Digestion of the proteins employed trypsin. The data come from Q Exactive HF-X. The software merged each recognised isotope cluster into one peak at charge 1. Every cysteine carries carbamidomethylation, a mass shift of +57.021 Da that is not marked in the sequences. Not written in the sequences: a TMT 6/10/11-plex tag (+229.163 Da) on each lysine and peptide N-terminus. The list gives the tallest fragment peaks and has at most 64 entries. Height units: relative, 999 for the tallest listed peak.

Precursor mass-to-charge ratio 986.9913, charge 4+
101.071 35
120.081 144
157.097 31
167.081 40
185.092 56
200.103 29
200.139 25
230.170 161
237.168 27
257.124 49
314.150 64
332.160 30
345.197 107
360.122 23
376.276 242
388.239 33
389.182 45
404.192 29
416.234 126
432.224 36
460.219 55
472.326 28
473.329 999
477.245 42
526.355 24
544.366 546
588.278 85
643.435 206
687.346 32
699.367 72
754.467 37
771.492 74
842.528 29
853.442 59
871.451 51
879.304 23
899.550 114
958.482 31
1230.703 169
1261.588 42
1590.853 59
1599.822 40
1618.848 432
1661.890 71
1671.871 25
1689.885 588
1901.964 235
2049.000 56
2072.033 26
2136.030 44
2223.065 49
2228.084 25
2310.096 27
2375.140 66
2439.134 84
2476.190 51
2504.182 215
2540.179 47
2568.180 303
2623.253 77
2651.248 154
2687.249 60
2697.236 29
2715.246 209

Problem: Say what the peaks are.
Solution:
376.276  y1 +K
473.329  y2 +P
237.168  y2^2
544.366  y3 +A
643.435  y4 +V
771.492  y5 +Q
842.528  y6 +A
899.550  y7 +G
1230.703  y10 +PSF
345.197  b1 +D
416.234  b2 +A
699.367  b4 +PW
871.451  b6 +TA
958.482  b7 +S
1261.588  b10 +SSE
1618.848  b11 +K
1689.885  b12 +A
1901.964  b14 +PD
2049.000  b15 +M[+15.9949]
2136.030  b16 +S
2223.065  b17 +S
2310.096  b18 +S
2439.134  b19 +E
2568.180  b20 +E
2715.246  b21 +F
526.355  y3-18
754.467  y5-17
853.442  b6-18
1671.871  b12-18
2072.033  b16-64
2375.140  b19-64
2504.182  b20-64
2651.248  b21-64
2697.236  b21-18
388.239  a2
1590.853  a11
1661.890  a12
2540.179  a20
2687.249  a21
157.097  int PS-28
167.081  int PS-18
185.092  int PS
200.103  int AQ
257.124  int GAQ
314.150  int FPS-18
332.160  int FPS
360.122  int PDM[+15.9949]
389.182  int PSFG
404.192  int FGAQ
460.219  int PSFGA
588.278  int PSFGAQ
101.071  immonium Q
120.081  immonium F
230.170  whole tag

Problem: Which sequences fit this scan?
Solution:
#1 DAPWTASSSEKAPDM[+15.9949]SSSEEFPSFGAQVAPK (0.99)

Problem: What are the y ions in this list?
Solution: y1, y2, y3, y4, y5, y6, y7 and y10.

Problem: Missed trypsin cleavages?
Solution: The chain stayed uncut after K11, which makes 1.

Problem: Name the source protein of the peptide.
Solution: Vigilin (HDLBP, Q00341), residues 1230 to 1260.